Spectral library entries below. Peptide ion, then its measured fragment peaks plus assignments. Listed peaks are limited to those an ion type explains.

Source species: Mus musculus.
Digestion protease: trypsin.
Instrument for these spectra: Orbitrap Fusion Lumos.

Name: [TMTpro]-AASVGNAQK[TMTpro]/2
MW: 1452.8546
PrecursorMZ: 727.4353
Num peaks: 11
305.21 662 cleaved tag
376.25 804 b(1)
447.29 366 b(2)
451.32 999 y(1)
534.32 650 b(3)
562.35 241 y(2)-NH3
579.38 389 y(2)
633.39 372 b(4)
690.41 274 b(5)
804.45 326 b(6)
821.48 405 y(5)
Conf.: high

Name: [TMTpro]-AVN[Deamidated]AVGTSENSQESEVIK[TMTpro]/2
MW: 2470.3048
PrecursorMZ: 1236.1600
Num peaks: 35
305.21 164 cleaved tag
348.26 124 a(1)
376.25 573 b(1)
447.32 105 a(2)
451.32 791 y(1)
475.32 479 b(2)
564.40 448 y(2)
590.34 999 b(3)
633.39 46 a(4)
661.38 371 b(4)
663.47 273 y(3)
732.46 51 a(5)
760.45 299 b(5)
792.51 106 y(4)
817.47 80 b(6)
879.54 239 y(5)
918.52 90 b(7)
1005.55 47 b(8)
1008.58 121 y(6)
1134.59 91 b(9)
1136.64 55 y(7)
1223.67 105 y(8)
1248.63 91 b(10)
1335.67 46 b(11)
1337.72 104 y(9)
1463.72 51 b(12)
1553.79 78 y(11)
1592.77 87 b(13)
1711.86 130 y(13)
1808.84 61 b(15)
1810.92 45 y(14)
1864.94 47 y(15)-NH3
1881.96 152 y(15)
1907.91 52 b(16)
1996.99 80 y(16)
Conf.: high

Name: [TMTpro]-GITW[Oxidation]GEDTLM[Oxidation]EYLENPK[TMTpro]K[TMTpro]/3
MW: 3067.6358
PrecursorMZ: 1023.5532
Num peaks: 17
277.08 110 M[Oxidation]E internal
305.21 265 cleaved tag
362.24 171 b(1)
447.32 147 a(2)
451.32 370 y(1)
475.32 346 b(2)
576.37 506 b(3)
778.44 169 b(4)
964.50 130 b(6)
980.67 999 y(3)
1079.53 215 b(7)
1094.72 440 y(4)
1162.57 210 b(8)-H2O
1180.58 220 b(8)
1223.76 219 y(5)
1275.65 126 b(9)-H2O
1293.66 106 b(9)
Conf.: fairly high

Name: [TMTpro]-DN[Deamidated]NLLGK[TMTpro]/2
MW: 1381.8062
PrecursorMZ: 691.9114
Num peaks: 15
305.21 320 cleaved tag
420.24 417 b(1)
451.32 401 y(1)
508.34 635 y(2)
535.27 999 b(2)
621.42 271 y(3)
649.31 230 b(3)
734.40 108 a(4)
734.51 147 y(4)
762.39 186 b(4)
847.48 63 a(5)
848.55 776 y(5)
875.48 236 b(5)
932.50 95 b(6)
963.58 295 y(6)
Conf.: high